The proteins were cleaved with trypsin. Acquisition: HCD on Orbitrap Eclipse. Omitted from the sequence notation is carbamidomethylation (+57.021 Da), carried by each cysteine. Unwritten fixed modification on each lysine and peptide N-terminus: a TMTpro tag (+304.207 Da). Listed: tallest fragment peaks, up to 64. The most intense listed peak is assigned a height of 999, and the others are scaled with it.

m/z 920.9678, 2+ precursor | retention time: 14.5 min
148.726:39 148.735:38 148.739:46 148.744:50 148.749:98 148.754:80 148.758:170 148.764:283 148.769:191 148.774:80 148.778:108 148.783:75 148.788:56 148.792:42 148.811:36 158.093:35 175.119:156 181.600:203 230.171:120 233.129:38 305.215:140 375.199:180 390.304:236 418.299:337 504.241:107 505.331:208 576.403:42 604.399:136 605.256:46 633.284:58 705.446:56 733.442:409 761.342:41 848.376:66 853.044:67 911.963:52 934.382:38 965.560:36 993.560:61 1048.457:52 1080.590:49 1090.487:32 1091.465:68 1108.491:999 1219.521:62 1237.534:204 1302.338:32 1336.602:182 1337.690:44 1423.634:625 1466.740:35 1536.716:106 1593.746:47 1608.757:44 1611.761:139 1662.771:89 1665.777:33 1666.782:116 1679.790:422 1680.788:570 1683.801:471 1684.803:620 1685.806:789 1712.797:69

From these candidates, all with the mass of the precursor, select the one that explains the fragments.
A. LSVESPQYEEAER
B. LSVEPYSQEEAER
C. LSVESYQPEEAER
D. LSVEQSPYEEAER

B, which is LSVEPYSQEEAER.

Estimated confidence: very high, 99%
Peak identities: [(158.093, "y1-NH3"), (175.119, "y1"), (305.215, "cleaved tag"), (375.199, "y3"), (390.304, "a1"), (418.299, "b1"), (504.241, "y4"), (505.331, "b2"), (576.403, "a3"), (604.399, "b3"), (605.256, "PYSQE internal"), (633.284, "y5"), (705.446, "a4"), (733.442, "b4"), (761.342, "y6"), (848.376, "y7"), (911.963, "precursor-H2O++"), (965.560, "a6"), (993.560, "b6"), (1080.590, "b7"), (1090.487, "y9-H2O"), (1091.465, "y9-NH3"), (1108.491, "y9"), (1219.521, "y10-H2O"), (1237.534, "y10"), (1336.602, "y11"), (1337.690, "b9"), (1423.634, "y12"), (1466.740, "b10")]